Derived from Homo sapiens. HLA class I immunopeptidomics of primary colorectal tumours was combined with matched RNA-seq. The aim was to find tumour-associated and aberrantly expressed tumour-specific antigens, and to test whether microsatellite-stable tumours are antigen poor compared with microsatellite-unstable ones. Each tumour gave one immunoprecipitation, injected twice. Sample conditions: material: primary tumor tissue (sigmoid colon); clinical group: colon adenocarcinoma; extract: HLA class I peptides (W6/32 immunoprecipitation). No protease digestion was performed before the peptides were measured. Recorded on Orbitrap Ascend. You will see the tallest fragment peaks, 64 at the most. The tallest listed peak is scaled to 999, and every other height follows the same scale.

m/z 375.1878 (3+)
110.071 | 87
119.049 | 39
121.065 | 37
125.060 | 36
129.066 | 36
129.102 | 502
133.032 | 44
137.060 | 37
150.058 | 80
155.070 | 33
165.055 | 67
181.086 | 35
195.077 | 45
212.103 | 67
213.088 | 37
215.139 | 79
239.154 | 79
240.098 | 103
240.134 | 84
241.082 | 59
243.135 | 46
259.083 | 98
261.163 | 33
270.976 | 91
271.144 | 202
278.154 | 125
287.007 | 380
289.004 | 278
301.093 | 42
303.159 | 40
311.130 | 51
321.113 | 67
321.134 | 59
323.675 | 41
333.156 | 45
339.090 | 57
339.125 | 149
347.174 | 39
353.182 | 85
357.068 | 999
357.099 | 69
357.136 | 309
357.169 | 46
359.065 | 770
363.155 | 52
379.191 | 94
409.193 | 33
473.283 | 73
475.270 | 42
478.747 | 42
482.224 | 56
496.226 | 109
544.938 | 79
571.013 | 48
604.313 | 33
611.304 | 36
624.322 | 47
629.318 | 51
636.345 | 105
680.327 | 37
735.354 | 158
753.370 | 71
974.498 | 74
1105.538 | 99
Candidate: QELEKSMKM, high, 99%
Chemical formula: C46H82N12O16S2
Theoretical neutral mass: 1122.5413 Da
Precursor error: +0.2 ppm
Share of listed intensity explained: 15%
Bonds covered: 6 of 8
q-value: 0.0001
Species: Homo sapiens
Stretches of unproven order: Q1-L3
Fragment ions:
110.071 | 87 [unassigned]
119.049 | 39 [unassigned]
121.065 | 37 [unassigned]
125.060 | 36 [unassigned]
129.066 | 36 [unassigned]
129.102 | 502 [unassigned]
133.032 | 44 [unassigned]
137.060 | 37 [unassigned]
150.058 | 80 [y(1)]
155.070 | 33 [unassigned]
165.055 | 67 [unassigned]
181.086 | 35 [unassigned]
195.077 | 45 [unassigned]
212.103 | 67 [unassigned]
213.088 | 37 [unassigned]
215.139 | 79 [unassigned]
239.154 | 79 [unassigned]
240.098 | 103 [b(2)-H2O]
240.134 | 84 [unassigned]
241.082 | 59 [b(2)-NH3]
243.135 | 46 [unassigned]
259.083 | 98 [unassigned]
261.163 | 33 [unassigned]
270.976 | 91 [unassigned]
271.144 | 202 [unassigned]
278.154 | 125 [y(2)]
287.007 | 380 [unassigned]
289.004 | 278 [unassigned]
301.093 | 42 [unassigned]
303.159 | 40 [unassigned]
311.130 | 51 [unassigned]
321.113 | 67 [unassigned]
321.134 | 59 [unassigned]
323.675 | 41 [unassigned]
333.156 | 45 [unassigned]
339.090 | 57 [unassigned]
339.125 | 149 [unassigned]
347.174 | 39 [unassigned]
353.182 | 85 [b(3)-H2O]
357.068 | 999 [unassigned]
357.099 | 69 [unassigned]
357.136 | 309 [unassigned]
357.169 | 46 [unassigned]
359.065 | 770 [unassigned]
363.155 | 52 [unassigned]
379.191 | 94 [unassigned]
409.193 | 33 [y(3)]
473.283 | 73 [unassigned]
475.270 | 42 [unassigned]
478.747 | 42 [b(8)-H2O++]
482.224 | 56 [b(4)-H2O]
496.226 | 109 [y(4)]
544.938 | 79 [unassigned]
571.013 | 48 [unassigned]
604.313 | 33 [unassigned]
611.304 | 36 [b(5)-NH3]
624.322 | 47 [y(5)]
629.318 | 51 [unassigned]
636.345 | 105 [unassigned]
680.327 | 37 [unassigned]
735.354 | 158 [y(6)-H2O]
753.370 | 71 [y(6)]
974.498 | 74 [b(8)]
1105.538 | 99 [unassigned]